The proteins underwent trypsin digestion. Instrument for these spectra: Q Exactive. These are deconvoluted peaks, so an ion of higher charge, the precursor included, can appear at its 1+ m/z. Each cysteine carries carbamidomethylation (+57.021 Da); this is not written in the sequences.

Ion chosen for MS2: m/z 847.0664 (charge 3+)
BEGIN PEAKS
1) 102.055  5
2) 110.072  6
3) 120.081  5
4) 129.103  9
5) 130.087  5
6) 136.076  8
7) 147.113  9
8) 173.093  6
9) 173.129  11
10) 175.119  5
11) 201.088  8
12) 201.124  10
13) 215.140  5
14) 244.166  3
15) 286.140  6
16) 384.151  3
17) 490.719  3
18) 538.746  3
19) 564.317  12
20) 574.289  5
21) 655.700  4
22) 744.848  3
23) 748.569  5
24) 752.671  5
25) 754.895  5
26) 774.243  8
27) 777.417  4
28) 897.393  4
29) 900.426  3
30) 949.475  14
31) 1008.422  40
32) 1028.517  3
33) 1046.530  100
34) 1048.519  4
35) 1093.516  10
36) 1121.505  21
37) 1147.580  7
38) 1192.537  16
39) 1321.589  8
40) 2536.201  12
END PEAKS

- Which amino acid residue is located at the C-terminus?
  Lysine, written K.

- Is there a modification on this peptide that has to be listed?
  Yes, it carries oxidation on M4.

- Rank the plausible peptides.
  SIEM(ox)HHEQLAEATPGDNVGFNVK
Reliability: high

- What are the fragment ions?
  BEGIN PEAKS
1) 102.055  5 imm(E)
2) 110.072  6 imm(H)
3) 120.081  5 imm(F)
4) 129.103  9 y1-H2O
5) 130.087  5 y1-NH3
6) 136.076  8 ?
7) 147.113  9 y1
8) 173.093  6 internal-AT
9) 173.129  11 a2
10) 175.119  5 ?
11) 201.088  8 internal-AE
12) 201.124  10 b2
13) 215.140  5 ?
14) 244.166  3 ?
15) 286.140  6 ?
16) 384.151  3 internal-PGDN
17) 490.719  3 ?
18) 538.746  3 ?
19) 564.317  12 y5
20) 574.289  5 y11++
21) 655.700  4 ?
22) 744.848  3 ?
23) 748.569  5 ?
24) 752.671  5 ?
25) 754.895  5 ?
26) 774.243  8 ?
27) 777.417  4 y7
28) 897.393  4 ?
29) 900.426  3 ?
30) 949.475  14 y9
31) 1008.422  40 b8
32) 1028.517  3 y10-H2O
33) 1046.530  100 y10
34) 1048.519  4 ?
35) 1093.516  10 a9
36) 1121.505  21 b9
37) 1147.580  7 y11
38) 1192.537  16 b10
39) 1321.589  8 b11
40) 2536.201  12 ?
END PEAKS

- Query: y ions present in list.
  y1, y5, y7, y9, y10 and y11.

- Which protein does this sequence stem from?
  Elongation factor 1-alpha 1 (TEF1, P86934), residues 279 to 301 (shared; other genes: 1).

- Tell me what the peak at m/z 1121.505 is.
  At m/z 1121.505: b9, corresponding to the first 9 residues (SIEMHHEQL), charge 1+.